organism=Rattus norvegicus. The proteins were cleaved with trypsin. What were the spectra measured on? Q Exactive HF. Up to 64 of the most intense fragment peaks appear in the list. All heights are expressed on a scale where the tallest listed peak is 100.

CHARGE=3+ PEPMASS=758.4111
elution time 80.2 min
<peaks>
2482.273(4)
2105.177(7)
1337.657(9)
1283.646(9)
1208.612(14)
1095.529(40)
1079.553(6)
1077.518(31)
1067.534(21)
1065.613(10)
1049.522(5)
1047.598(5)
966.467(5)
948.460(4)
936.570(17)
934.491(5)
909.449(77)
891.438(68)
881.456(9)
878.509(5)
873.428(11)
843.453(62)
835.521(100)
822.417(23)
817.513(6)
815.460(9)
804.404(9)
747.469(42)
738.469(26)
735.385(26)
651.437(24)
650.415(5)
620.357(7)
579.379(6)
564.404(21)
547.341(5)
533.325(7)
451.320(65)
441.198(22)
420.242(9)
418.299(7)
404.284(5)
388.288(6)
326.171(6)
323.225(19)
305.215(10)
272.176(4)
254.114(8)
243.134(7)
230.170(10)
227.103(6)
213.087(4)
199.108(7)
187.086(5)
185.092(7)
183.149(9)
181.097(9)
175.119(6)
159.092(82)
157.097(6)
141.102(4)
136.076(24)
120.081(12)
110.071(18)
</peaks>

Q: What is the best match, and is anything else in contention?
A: [TMTpro]-DLSDSSWIETPSSIK[TMTpro]
Confidence in the match: 0.99

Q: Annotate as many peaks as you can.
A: 451.32 (y1) | 564.40 (y2) | 651.44 (y3) | 738.47 (y4) | 835.52 (y5) | 936.57 (y6) | 1065.61 (y7) | 420.24 (b1) | 533.33 (b2) | 620.36 (b3) | 735.39 (b4) | 822.42 (b5) | 909.45 (b6) | 1095.53 (b7) | 1208.61 (b8) | 1337.66 (b9) | 817.51 (y5-H2O) | 1047.60 (y7-H2O) | 804.40 (b5-H2O) | 891.44 (b6-H2O) | 1077.52 (b7-H2O) | 881.46 (a6) | 1067.53 (a7) | 157.10 (internal PS-CO) | 181.10 (internal TP-H2O) | 185.09 (internal PS) | 199.11 (internal TP) | 243.13 (internal IE) | 159.09 (imm(W)) | 305.22 (intact tag)

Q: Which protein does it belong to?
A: T-box brain transcription factor 1 (Tbr1, D4A6N8), residues 607 to 621.

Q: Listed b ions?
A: b1, b2, b3, b4, b5, b6, b7, b8 and b9.

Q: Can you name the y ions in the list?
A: y1, y2, y3, y4, y5, y6 and y7.

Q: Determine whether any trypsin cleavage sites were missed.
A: Missed sites: 0.